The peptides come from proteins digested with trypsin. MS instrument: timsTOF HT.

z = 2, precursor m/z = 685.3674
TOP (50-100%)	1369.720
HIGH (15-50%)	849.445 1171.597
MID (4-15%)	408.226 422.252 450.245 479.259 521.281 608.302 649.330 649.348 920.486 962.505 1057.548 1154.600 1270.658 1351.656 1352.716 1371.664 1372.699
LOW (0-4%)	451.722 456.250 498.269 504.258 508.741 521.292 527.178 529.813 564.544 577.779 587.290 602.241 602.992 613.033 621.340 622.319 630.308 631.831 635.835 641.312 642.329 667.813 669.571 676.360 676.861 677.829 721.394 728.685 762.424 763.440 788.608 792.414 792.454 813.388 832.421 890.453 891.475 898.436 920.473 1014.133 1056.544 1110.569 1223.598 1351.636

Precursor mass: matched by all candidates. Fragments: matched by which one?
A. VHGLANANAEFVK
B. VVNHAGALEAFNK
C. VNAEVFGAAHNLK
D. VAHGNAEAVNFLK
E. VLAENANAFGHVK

B fits best.

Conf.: 0.99
Explained peaks: 408.226: y(3); 479.259: y(4); 608.302: y(5); 721.394: y(6); 792.414: y(7); 849.445: y(8); 920.486: y(9); 1057.548: y(10); 1171.597: y(11); 1270.658: y(12); 635.835: y(12)++; 450.245: b(4); 521.281: b(5); 649.348: b(7); 762.424: b(8); 891.475: b(9); 962.505: b(10); 1223.598: b(12); 832.421: y(8)-NH3; 577.779: y(11)-NH3++; 504.258: b(5)-NH3; 422.252: a(4); 676.360: parent-H2O++; 676.861: parent-NH3++; 1369.720: parent